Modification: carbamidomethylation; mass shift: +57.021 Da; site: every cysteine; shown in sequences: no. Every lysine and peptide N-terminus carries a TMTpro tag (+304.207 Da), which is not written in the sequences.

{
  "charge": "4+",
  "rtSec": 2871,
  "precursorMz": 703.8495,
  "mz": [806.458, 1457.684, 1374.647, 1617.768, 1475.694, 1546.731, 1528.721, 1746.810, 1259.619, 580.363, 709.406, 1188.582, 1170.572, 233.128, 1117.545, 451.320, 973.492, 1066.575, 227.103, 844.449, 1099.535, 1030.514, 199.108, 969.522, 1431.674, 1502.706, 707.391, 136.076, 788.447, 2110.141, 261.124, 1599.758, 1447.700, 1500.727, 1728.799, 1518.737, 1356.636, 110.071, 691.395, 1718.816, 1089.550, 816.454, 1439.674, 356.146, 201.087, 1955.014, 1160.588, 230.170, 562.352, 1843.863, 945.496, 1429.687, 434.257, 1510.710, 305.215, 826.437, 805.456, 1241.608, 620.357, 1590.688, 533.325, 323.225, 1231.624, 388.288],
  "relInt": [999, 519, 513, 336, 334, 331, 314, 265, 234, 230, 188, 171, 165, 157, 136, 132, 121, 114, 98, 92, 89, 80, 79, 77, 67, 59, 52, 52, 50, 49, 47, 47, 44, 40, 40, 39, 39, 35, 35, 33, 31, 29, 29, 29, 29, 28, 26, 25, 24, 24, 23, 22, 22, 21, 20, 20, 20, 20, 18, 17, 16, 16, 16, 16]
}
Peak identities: 451.320: y1 +K, 580.363: y2 +E, 709.406: y3 +E, 806.458: y4 +P, 969.522: y5 +Y, 1066.575: y6 +P, 434.257: b1 +E, 533.325: b2 +V, 620.357: b3 +S, 707.391: b4 +S, 844.449: b5 +H, 973.492: b6 +E, 1030.514: b7 +G, 1117.545: b8 +S, 1188.582: b9 +A, 1259.619: b10 +A, 1374.647: b11 +D, 1475.694: b12 +T, 1546.731: b13 +A, 1617.768: b14 +A, 1746.810: b15 +E, 1843.863: b16 +P, 562.352: y2-18, 691.395: y3-18, 788.447: y4-18, 826.437: b5-18, 1099.535: b8-18, 1170.572: b9-18, 1241.608: b10-18, 1356.636: b11-18, 1457.684: b12-18, 1528.721: b13-18, 1599.758: b14-18, 1728.799: b15-18, 816.454: a5, 945.496: a6, 1089.550: a8, 1160.588: a9, 1231.624: a10, 1447.700: a12, 1518.737: a13, 1718.816: a15, 199.108: internal EP-28, 201.087: internal AE, 227.103: internal EP, 233.128: internal PY-28, 261.124: internal PY, 356.146: internal PEE, 110.071: imm. H, 136.076: imm. Y, 305.215: tag ion
Best match: EVSSHEGSAADTAAEPYPEEK (very strong)
Molecular formula: C108[13C]14H188N26[15N]4O45; Precursor error: -0.2 ppm; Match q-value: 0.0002; Species: Rattus norvegicus

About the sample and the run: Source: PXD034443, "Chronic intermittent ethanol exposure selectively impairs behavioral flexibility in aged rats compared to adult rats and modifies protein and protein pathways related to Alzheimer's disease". The biological material was derived from Rattus norvegicus. Protein digestion was performed with trypsin. MS used: Q Exactive HF.